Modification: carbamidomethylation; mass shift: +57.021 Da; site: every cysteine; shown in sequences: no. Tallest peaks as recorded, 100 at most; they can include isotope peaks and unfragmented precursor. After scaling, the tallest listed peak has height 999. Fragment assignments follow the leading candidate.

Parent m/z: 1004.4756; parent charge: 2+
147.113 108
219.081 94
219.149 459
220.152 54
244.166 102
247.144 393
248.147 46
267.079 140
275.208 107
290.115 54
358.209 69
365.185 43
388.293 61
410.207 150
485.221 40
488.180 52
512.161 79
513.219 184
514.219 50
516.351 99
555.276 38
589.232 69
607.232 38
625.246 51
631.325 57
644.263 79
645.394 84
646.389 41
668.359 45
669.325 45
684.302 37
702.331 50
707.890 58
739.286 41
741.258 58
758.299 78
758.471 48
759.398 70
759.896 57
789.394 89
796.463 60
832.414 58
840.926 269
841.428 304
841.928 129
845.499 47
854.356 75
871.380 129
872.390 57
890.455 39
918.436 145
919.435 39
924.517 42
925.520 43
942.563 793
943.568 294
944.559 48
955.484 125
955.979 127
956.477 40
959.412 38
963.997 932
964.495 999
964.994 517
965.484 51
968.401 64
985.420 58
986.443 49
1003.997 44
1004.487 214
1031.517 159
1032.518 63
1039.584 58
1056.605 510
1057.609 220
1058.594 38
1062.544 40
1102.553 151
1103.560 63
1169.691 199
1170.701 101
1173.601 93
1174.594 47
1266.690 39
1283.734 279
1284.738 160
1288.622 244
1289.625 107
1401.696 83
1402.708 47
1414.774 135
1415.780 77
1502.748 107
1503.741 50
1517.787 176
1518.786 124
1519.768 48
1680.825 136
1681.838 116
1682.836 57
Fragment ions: 147.113 [y1] | 244.166 [y2] | 358.209 [y3] | 631.325 [y5] | 789.394 [y7] | 918.436 [y8] | 1031.517 [y9] | 1102.553 [y10] | 1173.601 [y11] | 1288.622 [y12] | 1401.696 [y13] | 1502.748 [y14] | 219.081 [b2] | 290.115 [b3] | 607.232 [b6] | 488.180 [b5-H2O] | 589.232 [b6-H2O] | 959.412 [b10-H2O] | 919.435 [y8 13C] | 1032.518 [y9 13C] | 1103.560 [y10 13C] | 1174.594 [y11 13C] | 1289.625 [y12 13C] | 1402.708 [y13 13C] | 1503.741 [y14 13C]
Putative IDs:
  SMASETIDAAIESACLNPK (prob. 0.99)
Elemental formula: C82H138N22O32S2; Theoretical neutral mass: 2006.9289 Da; Backbone bonds with an ion: 14 of 18; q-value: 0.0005; Protein: Glycerol-3-phosphate dehydrogenase (PSYICH_LOCUS5953, A0A9P0CNW8); Taxon: Psylliodes chrysocephalus; Neutral mass: 2006.937 Da

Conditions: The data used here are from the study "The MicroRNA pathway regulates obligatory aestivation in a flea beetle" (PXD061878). The analysed material came from Psylliodes chrysocephalus. Enzyme used for proteolysis: trypsin. Tandem mass spectra were obtained on Q Exactive by means of HCD fragmentation.